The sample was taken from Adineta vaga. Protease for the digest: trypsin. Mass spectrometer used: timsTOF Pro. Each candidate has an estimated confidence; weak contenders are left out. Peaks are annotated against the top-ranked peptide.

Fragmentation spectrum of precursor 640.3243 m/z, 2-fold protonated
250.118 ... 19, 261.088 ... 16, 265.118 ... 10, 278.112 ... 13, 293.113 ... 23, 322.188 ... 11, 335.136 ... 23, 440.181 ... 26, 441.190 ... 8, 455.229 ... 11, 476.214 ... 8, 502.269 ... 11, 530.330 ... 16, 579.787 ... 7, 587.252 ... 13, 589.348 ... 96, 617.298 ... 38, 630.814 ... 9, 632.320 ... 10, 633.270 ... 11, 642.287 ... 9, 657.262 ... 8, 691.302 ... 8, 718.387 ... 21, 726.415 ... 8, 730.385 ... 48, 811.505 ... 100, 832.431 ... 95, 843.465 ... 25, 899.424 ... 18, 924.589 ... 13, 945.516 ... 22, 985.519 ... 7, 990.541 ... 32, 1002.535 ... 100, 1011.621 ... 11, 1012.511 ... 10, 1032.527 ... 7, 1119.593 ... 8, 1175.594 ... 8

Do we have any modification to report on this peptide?
Nope.

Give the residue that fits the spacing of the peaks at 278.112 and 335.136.
Gap 57.024: glycine (G), residue mass 57.021.

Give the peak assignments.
{"322.188": "y2 +FR", "589.348": "y5 +PGI", "718.387": "y6 +E", "832.431": "y7 +N", "945.516": "y8 +L", "1002.535": "y9 +G", "278.112": "b2 +NY", "335.136": "b3 +G", "691.302": "b6 +LNE", "985.519": "y9-NH3", "261.088": "b2-NH3", "250.118": "a2"}

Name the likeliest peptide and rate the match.
#1 NYGLNEPGIFR (confidence 99%)